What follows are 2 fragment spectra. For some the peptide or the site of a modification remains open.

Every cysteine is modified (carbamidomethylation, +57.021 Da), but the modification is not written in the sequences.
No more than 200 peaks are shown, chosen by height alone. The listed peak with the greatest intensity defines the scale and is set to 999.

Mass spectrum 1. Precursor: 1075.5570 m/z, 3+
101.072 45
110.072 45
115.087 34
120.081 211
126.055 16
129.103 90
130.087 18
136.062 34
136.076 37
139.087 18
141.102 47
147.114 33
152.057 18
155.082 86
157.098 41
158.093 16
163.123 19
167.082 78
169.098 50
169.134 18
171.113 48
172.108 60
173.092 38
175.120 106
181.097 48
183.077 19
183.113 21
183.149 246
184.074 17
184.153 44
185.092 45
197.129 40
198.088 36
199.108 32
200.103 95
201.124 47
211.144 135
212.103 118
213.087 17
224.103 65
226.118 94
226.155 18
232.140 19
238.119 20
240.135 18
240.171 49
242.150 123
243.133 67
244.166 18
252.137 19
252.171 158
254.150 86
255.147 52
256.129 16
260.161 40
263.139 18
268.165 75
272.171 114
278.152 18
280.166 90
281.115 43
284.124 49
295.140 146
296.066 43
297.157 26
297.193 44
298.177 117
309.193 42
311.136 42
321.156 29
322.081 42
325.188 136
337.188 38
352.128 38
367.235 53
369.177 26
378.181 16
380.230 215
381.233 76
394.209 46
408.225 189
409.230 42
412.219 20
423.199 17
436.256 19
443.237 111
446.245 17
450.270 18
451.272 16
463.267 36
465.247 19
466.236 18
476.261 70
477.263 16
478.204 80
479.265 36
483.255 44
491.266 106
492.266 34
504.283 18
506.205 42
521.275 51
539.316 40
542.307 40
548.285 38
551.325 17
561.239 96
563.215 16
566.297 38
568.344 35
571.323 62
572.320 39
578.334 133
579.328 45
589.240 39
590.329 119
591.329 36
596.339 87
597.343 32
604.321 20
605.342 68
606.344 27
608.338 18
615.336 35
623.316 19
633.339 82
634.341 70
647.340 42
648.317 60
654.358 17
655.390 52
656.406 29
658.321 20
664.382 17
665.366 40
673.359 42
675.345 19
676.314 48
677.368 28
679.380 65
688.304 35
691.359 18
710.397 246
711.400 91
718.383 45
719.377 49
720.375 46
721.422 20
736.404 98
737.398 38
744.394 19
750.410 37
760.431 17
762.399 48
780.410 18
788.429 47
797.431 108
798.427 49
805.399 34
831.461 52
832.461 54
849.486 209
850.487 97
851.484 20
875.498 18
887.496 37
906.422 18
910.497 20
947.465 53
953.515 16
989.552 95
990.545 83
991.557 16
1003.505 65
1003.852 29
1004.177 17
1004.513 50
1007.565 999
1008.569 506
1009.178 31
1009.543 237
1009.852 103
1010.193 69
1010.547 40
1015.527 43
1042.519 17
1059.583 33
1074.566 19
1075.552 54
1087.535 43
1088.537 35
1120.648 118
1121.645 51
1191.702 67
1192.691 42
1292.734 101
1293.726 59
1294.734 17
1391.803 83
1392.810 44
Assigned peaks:
175.120 → y1 +R
272.171 → y2 +P
443.237 → y4 +GN
542.307 → y5 +V
710.397 → y7 +PA
797.431 → y8 +S
910.497 → y9 +L
1007.565 → y10 +P
504.283 → y10++
1120.648 → y11 +I
1191.702 → y12 +A
1292.734 → y13 +T
1391.803 → y14 +V
171.113 → b2 +VA
483.255 → b5 +TPN
596.339 → b6 +I
947.465 → b9 +S[Phospho]AL
158.093 → y1-NH3
255.147 → y2-NH3
263.139 → y5-NH3++
780.410 → y8-NH3
989.552 → y10-H2O
254.150 → b3-H2O
465.247 → b5-H2O
466.236 → b5-NH3
578.334 → b6-H2O
665.366 → b7-H3PO4
736.404 → b8-H3PO4
849.486 → b9-H3PO4
244.166 → a3
568.344 → a6
238.119 → SPA-H2O internal
256.129 → SPA internal
268.165 → PGI internal
280.166 → PLS-H2O internal
298.177 → PLS internal
322.081 → S[Phospho]PG internal
325.188 → PNI internal
352.128 → IS[Phospho]A internal
367.235 → PGIV internal
539.316 → PGIVTA internal
597.343 → b6 isotope
711.400 → y7 isotope
798.427 → y8 isotope
850.487 → b9-H3PO4 isotope
851.484 → b9-H3PO4 2nd isotope
1008.569 → y10 isotope
1121.645 → y11 isotope
1392.810 → y14 isotope
Best hit: VATPNIS[Phospho]ALPLS[Phospho]PGSPGIVTAIPLSPAVGNPR at M+1
Conf.: very low, 25%
Alternatives: VAT[Phospho]PNISALPLS[Phospho]PGSPGIVTAIPLSPAVGNPR at M+1 [very low, 25%]; VATPNIS[Phospho]ALPLSPGS[Phospho]PGIVTAIPLSPAVGNPR at M+1 [very low, 20%]; VAT[Phospho]PNISALPLSPGS[Phospho]PGIVTAIPLSPAVGNPR at M+1 [very low, 20%]
The site of the modification is ambiguous.
Source protein: Uncharacterized protein (NCU07192, Q1K5V2)

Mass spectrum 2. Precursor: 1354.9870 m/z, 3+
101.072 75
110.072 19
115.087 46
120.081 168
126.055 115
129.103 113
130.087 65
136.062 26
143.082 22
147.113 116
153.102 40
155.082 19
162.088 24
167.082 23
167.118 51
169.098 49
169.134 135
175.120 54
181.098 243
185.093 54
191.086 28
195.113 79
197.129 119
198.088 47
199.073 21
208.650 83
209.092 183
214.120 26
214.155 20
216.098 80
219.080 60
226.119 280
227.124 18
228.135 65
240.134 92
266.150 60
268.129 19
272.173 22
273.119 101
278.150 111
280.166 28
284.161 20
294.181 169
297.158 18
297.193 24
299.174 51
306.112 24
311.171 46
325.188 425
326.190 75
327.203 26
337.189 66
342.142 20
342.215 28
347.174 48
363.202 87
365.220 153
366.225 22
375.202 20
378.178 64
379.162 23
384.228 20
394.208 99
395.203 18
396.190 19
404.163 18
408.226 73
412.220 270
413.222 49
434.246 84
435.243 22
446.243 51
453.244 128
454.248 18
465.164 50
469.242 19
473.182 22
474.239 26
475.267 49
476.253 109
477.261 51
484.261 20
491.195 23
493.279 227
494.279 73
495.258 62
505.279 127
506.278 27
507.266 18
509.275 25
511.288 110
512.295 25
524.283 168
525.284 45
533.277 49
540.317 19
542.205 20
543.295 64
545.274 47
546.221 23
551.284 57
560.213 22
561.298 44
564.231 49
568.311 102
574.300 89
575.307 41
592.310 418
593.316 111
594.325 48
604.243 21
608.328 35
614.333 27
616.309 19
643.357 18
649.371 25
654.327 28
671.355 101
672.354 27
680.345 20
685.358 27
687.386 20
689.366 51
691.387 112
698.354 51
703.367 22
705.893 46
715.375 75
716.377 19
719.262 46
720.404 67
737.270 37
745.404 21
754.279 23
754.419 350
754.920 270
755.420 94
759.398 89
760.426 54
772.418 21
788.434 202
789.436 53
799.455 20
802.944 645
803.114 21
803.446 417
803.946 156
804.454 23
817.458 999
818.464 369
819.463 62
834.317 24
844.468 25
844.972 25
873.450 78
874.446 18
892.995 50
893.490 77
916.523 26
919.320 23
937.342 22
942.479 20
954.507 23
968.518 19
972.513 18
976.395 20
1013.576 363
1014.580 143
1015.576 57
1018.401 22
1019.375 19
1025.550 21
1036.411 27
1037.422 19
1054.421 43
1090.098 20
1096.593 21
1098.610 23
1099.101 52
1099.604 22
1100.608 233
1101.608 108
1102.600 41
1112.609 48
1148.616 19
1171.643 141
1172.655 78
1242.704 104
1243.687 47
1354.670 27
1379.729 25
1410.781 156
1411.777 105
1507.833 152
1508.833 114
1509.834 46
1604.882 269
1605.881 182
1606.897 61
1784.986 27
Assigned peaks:
147.113 → y1 +K
294.181 → y2 +F
365.220 → y3 +A
493.279 → y4 +Q
720.404 → y6 +QV
817.458 → y7 +P
916.523 → y8 +V
1013.576 → y9 +P
1100.608 → y10 +S
1171.643 → y11 +A
1242.704 → y12 +A
1410.781 → y14 +PA
705.893 → y14++
1507.833 → y15 +P
754.419 → y15++
1604.882 → y16 +P
802.944 → y16++
219.080 → b2 +SM
306.112 → b3 +S
491.195 → b5 +GQ
1054.421 → b10
129.103 → y1-H2O
130.087 → y1-NH3
475.267 → y4-H2O
476.253 → y4-NH3
703.367 → y6-NH3
745.404 → y15-H2O++
844.468 → y17-H2O++
1784.986 → y18-H2O
892.995 → y18-H2O++
893.490 → y18-NH3++
1098.610 → y22-H3PO4++
473.182 → b5-H2O
560.213 → b6-H2O
937.342 → b9-H2O
1036.411 → b10-H2O
191.086 → a2
115.087 → AA-CO internal
143.082 → AA internal
155.082 → GP internal
167.082 → PS-H2O internal
167.118 → PP-CO internal
169.098 → PA internal
169.134 → VP-CO internal
185.093 → PS internal
195.113 → PP internal
197.129 → VP internal
198.088 → QS-H2O internal
214.120 → NV internal
216.098 → QS internal
226.119 → PQ internal
228.135 → LN internal
240.134 → PAA internal
266.150 → PPA internal
273.119 → SGQ internal
284.161 → SPV internal
299.174 → VQA internal
311.171 → NVP internal
325.188 → PVQ internal
327.203 → LNV internal
337.189 → PPAA internal
347.174 → QAF internal
363.202 → PPPA internal
404.163 → MSGQ internal
408.226 → PPAAA internal
412.220 → PSLN internal
446.243 → VQAF internal
453.244 → PQVQ internal
465.164 → SFDD internal
495.258 → PPAAAS internal
505.279 → PPPAAA internal
511.288 → PSLNV internal
524.283 → PQVQA internal
649.371 → PVPQVQ internal
671.355 → PQVQAF internal
101.072 → Imm-Q
120.081 → Imm-F
227.124 → PQ internal isotope
326.190 → PVQ internal isotope
366.225 → y3 isotope
413.222 → PSLN internal isotope
454.248 → PQVQ internal isotope
477.261 → y4-NH3 isotope
494.279 → y4 isotope
506.278 → PPPAAA internal isotope
512.295 → PSLNV internal isotope
525.284 → PQVQA internal isotope
672.354 → PQVQAF internal isotope
754.920 → y15++ isotope
755.420 → y15++ 2nd isotope
803.446 → y16++ isotope
803.946 → y16++ 2nd isotope
804.454 → y16++ 3rd isotope
818.464 → y7 isotope
819.463 → y7 2nd isotope
844.972 → y17-H2O++ isotope
1014.580 → y9 isotope
1015.576 → y9 2nd isotope
1037.422 → b10-H2O isotope
1101.608 → y10 isotope
1172.655 → y11 isotope
1411.777 → y14 isotope
1508.833 → y15 isotope
1509.834 → y15 2nd isotope
1605.881 → y16 isotope
1606.897 → y16 2nd isotope
Best hit: SMSGQSFDDVFGPSLNVPVQS[Phospho]PTPPPAAASPVPQVQAFK at M+1
Conf.: low, 55%
Alternatives: SMSGQSFDDVFGPSLNVPVQSPT[Phospho]PPPAAASPVPQVQAFK at M+1 [very low, 20%]; SMSGQSFDDVFGPS[Phospho]LNVPVQSPTPPPAAASPVPQVQAFK at M+1 [very low, 10%]; other [very low, 15%]
The site of the modification is ambiguous.
Source protein: EF hand domain-containing protein (NCU09469, Q7SC12)

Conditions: The biological source of the sample is Neurospora crassa. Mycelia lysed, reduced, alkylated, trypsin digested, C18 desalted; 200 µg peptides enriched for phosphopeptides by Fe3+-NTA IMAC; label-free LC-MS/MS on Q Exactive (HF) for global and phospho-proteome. Digest: trypsin.